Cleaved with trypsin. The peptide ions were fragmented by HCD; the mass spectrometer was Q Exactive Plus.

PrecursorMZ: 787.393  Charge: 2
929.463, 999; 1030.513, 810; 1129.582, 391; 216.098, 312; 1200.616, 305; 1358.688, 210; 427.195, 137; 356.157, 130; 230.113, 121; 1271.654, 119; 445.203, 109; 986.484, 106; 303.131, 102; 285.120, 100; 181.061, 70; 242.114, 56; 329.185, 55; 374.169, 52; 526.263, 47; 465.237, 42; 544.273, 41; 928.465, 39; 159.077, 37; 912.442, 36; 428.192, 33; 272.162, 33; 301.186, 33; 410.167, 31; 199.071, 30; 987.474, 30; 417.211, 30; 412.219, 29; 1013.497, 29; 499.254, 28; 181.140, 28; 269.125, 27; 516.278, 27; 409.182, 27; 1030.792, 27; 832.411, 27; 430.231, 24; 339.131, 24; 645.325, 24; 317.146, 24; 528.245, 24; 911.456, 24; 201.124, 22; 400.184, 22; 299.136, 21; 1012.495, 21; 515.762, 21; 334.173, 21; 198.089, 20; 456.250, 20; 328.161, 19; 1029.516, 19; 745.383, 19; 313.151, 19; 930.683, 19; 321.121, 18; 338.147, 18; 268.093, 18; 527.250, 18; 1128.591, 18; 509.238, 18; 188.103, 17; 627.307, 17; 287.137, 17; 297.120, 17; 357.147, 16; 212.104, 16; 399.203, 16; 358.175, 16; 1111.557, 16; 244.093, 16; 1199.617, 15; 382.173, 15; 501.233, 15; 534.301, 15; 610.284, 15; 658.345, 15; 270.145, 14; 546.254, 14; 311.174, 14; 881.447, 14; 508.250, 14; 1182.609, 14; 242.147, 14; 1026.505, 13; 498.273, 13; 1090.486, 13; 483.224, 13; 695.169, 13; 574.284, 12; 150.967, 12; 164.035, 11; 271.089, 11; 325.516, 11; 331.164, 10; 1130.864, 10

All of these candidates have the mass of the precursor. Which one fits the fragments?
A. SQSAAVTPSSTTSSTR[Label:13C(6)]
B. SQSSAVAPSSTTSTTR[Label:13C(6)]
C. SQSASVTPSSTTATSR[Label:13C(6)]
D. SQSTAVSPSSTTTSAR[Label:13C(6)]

A
b and y ions that find a matching peak: 19 for A, 5 for B, 7 for C and 6 for D.

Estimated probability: 99%
Fragment assignments: 181.140 = y1+; 456.250 = y4+; 658.345 = y6+; 745.383 = y7+; 832.411 = y8+; 929.463 = y9+; 465.237 = y9++; 1030.513 = y10+; 515.762 = y10++; 1129.582 = y11+; 1200.616 = y12+; 1271.654 = y13+; 1358.688 = y14+; 216.098 = b2+; 303.131 = b3+; 374.169 = b4+; 445.203 = b5+; 544.273 = b6+; 645.325 = b7+; 911.456 = y9-H2O+; 912.442 = y9-NH3+; 1012.495 = y10-H2O+; 1013.497 = y10-NH3+; 1111.557 = y11-H2O+; 1182.609 = y12-H2O+; 198.089 = b2-H2O+; 199.071 = b2-NH3+; 285.120 = b3-H2O+; 356.157 = b4-H2O+; 427.195 = b5-H2O+; 526.263 = b6-H2O+; 527.250 = b6-NH3+; 627.307 = b7-H2O+; 188.103 = a2+; 417.211 = a5+; 516.278 = a6+; 159.077 = internal SA; 201.124 = internal VT; 212.104 = internal SAA-H2O; 230.113 = internal SAA; 269.125 = internal QSA-H2O; 272.162 = internal AVT; 287.137 = internal QSA; 329.185 = internal SAAV; 358.175 = internal QSAA